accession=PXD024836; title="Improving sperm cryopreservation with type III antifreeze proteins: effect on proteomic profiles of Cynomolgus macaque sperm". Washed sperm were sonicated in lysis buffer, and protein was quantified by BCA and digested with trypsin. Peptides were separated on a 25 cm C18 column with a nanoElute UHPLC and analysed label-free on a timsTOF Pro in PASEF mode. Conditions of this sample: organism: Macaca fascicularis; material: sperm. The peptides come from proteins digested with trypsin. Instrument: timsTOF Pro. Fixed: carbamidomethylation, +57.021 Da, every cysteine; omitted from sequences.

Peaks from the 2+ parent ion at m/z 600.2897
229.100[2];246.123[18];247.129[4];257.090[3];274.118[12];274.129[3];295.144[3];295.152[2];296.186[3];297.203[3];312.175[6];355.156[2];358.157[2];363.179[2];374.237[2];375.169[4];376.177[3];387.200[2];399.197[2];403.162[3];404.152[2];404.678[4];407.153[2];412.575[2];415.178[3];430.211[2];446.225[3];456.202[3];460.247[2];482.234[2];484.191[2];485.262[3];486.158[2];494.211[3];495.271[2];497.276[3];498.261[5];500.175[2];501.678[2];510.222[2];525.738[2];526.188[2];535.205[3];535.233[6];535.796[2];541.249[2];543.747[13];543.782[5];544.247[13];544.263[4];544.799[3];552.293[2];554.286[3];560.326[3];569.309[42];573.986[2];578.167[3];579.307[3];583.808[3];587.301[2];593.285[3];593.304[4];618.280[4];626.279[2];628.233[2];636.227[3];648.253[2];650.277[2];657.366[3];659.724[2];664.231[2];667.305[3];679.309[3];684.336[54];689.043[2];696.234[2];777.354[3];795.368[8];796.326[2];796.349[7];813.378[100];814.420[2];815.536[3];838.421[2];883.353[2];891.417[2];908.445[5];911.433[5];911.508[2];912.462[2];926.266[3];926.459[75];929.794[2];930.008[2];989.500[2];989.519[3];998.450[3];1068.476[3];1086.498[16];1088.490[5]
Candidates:
#1 LCIEDGSIHR	99%
PTMs: only the fixed ones | Mass error: -9.7 ppm | Share of listed intensity explained: 65% | Bond coverage: 6 of 9 | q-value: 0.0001 | Precursor neutral mass: 1198.565 Da | Order not fixed by the main ion series: G6-I8, H9-R10
Ions assigned: 246.123 -> a2, 274.118 -> b2, 312.175 -> y2, 358.157 -> internal IED, 387.200 -> b3, 403.162 -> internal CIE, 415.178 -> internal IEDG, 535.233 -> y9-17^2+, 543.747 -> y9^2+, 544.247 -> y9^2+ M+1, 569.309 -> y5, 667.305 -> y6-17, 684.336 -> y6, 795.368 -> y7-18, 796.349 -> y7-17, 813.378 -> y7, 908.445 -> y8-18, 926.459 -> y8, 1068.476 -> y9-18, 1086.498 -> y9